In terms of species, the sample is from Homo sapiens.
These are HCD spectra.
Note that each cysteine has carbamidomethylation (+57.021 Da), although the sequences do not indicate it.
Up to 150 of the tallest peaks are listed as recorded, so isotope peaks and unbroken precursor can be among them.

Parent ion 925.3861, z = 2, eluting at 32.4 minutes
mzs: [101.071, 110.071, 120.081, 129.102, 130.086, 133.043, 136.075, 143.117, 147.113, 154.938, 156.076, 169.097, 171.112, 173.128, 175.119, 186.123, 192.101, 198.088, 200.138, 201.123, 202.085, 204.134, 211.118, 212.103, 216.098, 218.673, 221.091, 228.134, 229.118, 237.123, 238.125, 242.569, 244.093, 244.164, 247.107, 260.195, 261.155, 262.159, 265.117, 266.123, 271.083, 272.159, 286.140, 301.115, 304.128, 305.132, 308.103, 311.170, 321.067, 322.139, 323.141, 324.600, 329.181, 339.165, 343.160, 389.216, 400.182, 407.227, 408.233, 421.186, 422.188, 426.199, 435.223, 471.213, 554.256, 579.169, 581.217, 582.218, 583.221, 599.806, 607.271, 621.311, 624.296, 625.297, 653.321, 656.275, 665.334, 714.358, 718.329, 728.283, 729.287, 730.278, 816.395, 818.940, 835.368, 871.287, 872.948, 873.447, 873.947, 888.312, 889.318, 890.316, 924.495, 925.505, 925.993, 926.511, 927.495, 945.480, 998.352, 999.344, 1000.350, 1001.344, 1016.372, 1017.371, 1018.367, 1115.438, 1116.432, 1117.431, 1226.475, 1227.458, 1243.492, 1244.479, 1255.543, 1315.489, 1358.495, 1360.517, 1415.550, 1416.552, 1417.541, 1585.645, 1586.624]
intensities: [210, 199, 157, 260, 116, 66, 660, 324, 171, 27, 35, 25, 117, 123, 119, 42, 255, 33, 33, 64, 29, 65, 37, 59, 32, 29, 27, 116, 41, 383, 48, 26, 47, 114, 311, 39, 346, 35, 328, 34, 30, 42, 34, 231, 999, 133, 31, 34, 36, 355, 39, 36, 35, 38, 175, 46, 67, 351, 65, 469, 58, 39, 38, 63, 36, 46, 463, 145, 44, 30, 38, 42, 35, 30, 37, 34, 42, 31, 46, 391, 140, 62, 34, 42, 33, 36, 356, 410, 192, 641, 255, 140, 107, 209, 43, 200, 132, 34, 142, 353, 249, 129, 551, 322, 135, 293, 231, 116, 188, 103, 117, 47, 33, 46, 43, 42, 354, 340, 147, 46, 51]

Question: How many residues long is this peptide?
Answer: 16 amino acid residues.

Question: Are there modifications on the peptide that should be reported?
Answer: None.

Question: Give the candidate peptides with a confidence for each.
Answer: YTGIGDQVQCFCCGGK
Reliability: almost certain
Other contenders: n/a

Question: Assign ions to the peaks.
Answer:
m/z 101.071: Imm-Q
m/z 120.081: Imm-F
m/z 129.102: y1-H2O
m/z 130.086: y1-NH3
m/z 133.043: Imm-C(cam)
m/z 136.075: Imm-Y
m/z 143.117: internal GI-CO
m/z 147.113: y1
m/z 171.112: internal GI
m/z 186.123: y2-H2O
m/z 200.138: internal QV-CO
m/z 204.134: y2
m/z 216.098: internal DQ-CO
m/z 228.134: internal QV
m/z 237.123: a2
m/z 238.125: a2 M+1
m/z 244.093: internal DQ
m/z 247.107: b2-H2O
m/z 261.155: y3
m/z 262.159: y3 M+1
m/z 265.117: b2
m/z 266.123: b2 M+1
m/z 272.159: internal TGI
m/z 286.140: internal IGD
m/z 301.115: internal GDQ
m/z 304.128: b3-H2O
m/z 305.132: b3-H2O M+1
m/z 308.103: internal CF
m/z 321.067: internal CC
m/z 322.139: b3
m/z 323.141: b3 M+1
m/z 329.181: internal TGIG
m/z 343.160: internal DQV
m/z 400.182: internal GDQV
m/z 407.227: a4
m/z 408.233: a4 M+1
m/z 421.186: y4
m/z 422.188: y4 M+1
m/z 435.223: b4
m/z 581.217: y5
m/z 582.218: y5 M+1
m/z 583.221: y5 M+2
m/z 607.271: b6
m/z 728.283: y6
m/z 729.287: y6 M+1
m/z 816.395: b8-H2O
m/z 871.287: y7-NH3
m/z 888.312: y7
m/z 889.318: y7 M+1
m/z 890.316: y7 M+2
m/z 999.344: y8-NH3
m/z 1000.350: y8-NH3 M+1
m/z 1016.372: y8
m/z 1017.371: y8 M+1
m/z 1018.367: y8 M+2
m/z 1115.438: y9
m/z 1116.432: y9 M+1
m/z 1117.431: y9 M+2
m/z 1226.475: y10-NH3
m/z 1243.492: y10
m/z 1415.550: y12
m/z 1416.552: y12 M+1
m/z 1585.645: y14